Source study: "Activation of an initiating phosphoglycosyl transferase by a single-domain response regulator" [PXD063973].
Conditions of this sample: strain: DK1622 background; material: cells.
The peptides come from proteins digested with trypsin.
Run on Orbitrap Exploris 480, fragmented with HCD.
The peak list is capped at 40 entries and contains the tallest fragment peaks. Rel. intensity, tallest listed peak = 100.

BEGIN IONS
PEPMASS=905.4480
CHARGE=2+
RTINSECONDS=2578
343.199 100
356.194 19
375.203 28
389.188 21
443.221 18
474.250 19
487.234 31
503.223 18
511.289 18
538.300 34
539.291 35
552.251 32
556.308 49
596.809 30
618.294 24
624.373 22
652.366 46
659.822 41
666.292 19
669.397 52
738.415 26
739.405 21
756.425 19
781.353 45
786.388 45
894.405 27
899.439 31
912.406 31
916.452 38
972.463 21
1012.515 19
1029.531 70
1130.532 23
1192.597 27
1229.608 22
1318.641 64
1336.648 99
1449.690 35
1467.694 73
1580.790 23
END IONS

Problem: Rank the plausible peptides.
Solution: LGANSLLSC(cam)IYSGMIGGP (99%)

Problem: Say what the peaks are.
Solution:
* 343.199 = y4
* 1336.648 = b13
* 1467.694 = b14
* 1029.531 = b10
* 1318.641 = b13-H2O
* 669.397 = b7
* 556.308 = b6
* 652.366 = b7-NH3
* 781.353 = y8
* 916.452 = b9
* 539.291 = b6-NH3
* 1449.690 = b14-H2O
* 538.300 = b6-H2O
* 899.439 = b9-NH3
* 1192.597 = b11
* 738.415 = b8-H2O
* 618.294 = y7
* 1580.790 = b15
* 739.405 = b8-NH3
* 356.194 = b4
* 756.425 = b8
* 1012.515 = b10-NH3
* 443.221 = b5

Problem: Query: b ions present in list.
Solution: b4, b5, b6, b7, b8, b9, b10, b11, b13, b14 and b15.